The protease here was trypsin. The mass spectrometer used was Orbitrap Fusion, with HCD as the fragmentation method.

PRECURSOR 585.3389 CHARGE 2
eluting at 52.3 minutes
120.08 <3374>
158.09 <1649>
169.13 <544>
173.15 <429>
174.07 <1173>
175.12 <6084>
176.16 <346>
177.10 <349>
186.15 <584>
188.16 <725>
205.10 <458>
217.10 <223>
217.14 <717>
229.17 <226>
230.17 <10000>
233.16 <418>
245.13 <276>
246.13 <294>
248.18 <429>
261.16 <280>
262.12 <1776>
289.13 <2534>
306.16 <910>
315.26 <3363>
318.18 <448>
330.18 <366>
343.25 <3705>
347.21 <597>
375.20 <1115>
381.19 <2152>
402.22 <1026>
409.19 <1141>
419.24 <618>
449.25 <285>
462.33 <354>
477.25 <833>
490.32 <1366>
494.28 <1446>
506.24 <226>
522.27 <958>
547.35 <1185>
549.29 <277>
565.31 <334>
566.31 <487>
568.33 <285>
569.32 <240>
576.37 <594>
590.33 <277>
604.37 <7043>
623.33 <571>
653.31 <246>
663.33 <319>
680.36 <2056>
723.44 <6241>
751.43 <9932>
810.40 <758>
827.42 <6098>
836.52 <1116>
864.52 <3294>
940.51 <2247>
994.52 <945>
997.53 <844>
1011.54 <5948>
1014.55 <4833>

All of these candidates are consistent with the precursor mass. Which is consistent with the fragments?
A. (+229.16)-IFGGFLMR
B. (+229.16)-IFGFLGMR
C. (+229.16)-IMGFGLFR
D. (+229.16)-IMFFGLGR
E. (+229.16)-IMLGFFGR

(+229.16)-IFGGFLMR, candidate A. Matched b and y ions: 13 for A, 9 for B, 3 for C, 3 for D and 3 for E.

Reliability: confident
Interpreted peaks:
immonium F 120.08
y1-NH3 158.09
y1 175.12
int. FG-CO 177.10
int. FG 205.10
int. LM-CO 217.14
cleaved tag 230.17
int. FL-CO 233.16
int. LM 245.13
int. FL 261.16
int. FGG 262.12
y2-NH3 289.13
y2 306.16
a1 315.26
int. GFL 318.18
b1 343.25
int. GGFL 375.20
y3-NH3 402.22
int. FGGF 409.19
y3 419.24
a2 462.33
b2 490.32
b3 547.35
y4-NH3 549.29
y4 566.31
a4 576.37
b4 604.37
y5 623.33
y6-NH3 663.33
y6 680.36
a5 723.44
b5 751.43
y7-NH3 810.40
y7 827.42
a6 836.52
b6 864.52